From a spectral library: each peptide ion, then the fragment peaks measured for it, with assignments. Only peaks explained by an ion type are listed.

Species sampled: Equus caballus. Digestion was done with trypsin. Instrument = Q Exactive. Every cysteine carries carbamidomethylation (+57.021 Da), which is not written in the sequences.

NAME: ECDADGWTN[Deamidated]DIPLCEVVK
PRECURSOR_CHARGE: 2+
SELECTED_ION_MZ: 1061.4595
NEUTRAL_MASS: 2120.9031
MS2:
130.087  66 "y1-NH3" / 133.043  90 "immonium C(cam)" / 147.113  115 "y1" / 159.076  61 "internal DA-CO" / 159.092  163 "immonium W"
183.150  62 "internal IP-CO" / 187.072  109 "internal DA" / 211.144  71 "internal IP" / 244.093  57 "internal ADG" / 244.108  71 "internal GW"
246.182  88 "y2" / 262.086  65 "a2" / 272.070  377 "b2-H2O" / 276.065  102 "internal CD" / 290.081  308 "b2"
302.098  87 "internal DAD" / 332.108  39 "internal TN[Deamidated]D" / 345.250  68 "y3" / 347.102  133 "internal CDA" / 371.175  195 "internal PLC"
387.097  775 "b3-H2O" / 389.149  222 "internal CEV" / 405.108  85 "b3" / 458.134  187 "b4-H2O" / 462.129  102 "internal CDAD"
474.291  120 "y4" / 500.217  434 "internal PLCE" / 573.161  90 "b5-H2O" / 599.286  489 "internal PLCEV" / 630.182  109 "b6-H2O"
634.323  243 "y5" / 698.354  241 "internal PLCEVV" / 747.405  58 "y6" / 844.460  999 "y7" / 957.543  278 "y8"
1072.572  188 "y9" / 1187.601  208 "y10" / 1288.647  376 "y11" / 1531.738  75 "y13"
Estimated confidence: near certain